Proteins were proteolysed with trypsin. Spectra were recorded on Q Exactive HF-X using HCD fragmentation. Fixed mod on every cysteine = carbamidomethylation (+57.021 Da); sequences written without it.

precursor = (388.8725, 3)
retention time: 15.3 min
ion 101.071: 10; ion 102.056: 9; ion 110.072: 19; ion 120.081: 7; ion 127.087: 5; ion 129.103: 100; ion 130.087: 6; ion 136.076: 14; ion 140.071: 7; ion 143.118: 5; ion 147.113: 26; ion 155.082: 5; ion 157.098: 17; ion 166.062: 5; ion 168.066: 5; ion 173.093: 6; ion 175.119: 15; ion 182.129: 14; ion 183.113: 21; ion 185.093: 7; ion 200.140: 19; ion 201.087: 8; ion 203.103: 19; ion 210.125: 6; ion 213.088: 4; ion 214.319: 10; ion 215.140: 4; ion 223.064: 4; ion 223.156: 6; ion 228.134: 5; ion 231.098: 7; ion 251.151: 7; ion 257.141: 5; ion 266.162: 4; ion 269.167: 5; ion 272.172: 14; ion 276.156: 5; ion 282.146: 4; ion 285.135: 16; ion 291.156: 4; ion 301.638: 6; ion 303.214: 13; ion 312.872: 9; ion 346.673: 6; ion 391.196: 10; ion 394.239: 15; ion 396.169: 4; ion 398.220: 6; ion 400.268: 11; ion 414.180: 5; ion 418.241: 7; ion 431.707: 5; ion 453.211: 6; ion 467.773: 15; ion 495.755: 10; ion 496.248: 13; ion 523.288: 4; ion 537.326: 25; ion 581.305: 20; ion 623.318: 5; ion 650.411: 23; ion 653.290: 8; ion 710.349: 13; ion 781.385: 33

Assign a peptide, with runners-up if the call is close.
1. GVQVAEYDRK 99%

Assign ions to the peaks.
129.10 (a2) | 781.39 (y6) | 147.11 (y1) | 581.31 (y4) | 200.14 (internal VQ-CO) | 157.10 (b2) | 136.08 (Y immonium) | 710.35 (y5) | 303.21 (y2) | 496.25 (y8-NH3++) | 101.07 (Q immonium) | 495.76 (y8-H2O++) | 391.20 (y6++) | 102.06 (E immonium) | 201.09 (internal AE) | 418.24 (y3) | 173.09 (internal AE-CO) | 346.67 (y5-H2O++) | 130.09 (y1-NH3) | 228.13 (internal VQ) | 291.16 (y4++)

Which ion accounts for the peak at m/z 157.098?
m/z 157.098 is due to b2, that is, the first 2 residues (GV), charge 1+.

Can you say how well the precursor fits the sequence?
Theoretical m/z = 388.8718, thus error = +1.9 ppm.

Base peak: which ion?
The ion a2 accounts for m/z 129.103: the first 2 residues (GV), charge 1+, minus CO.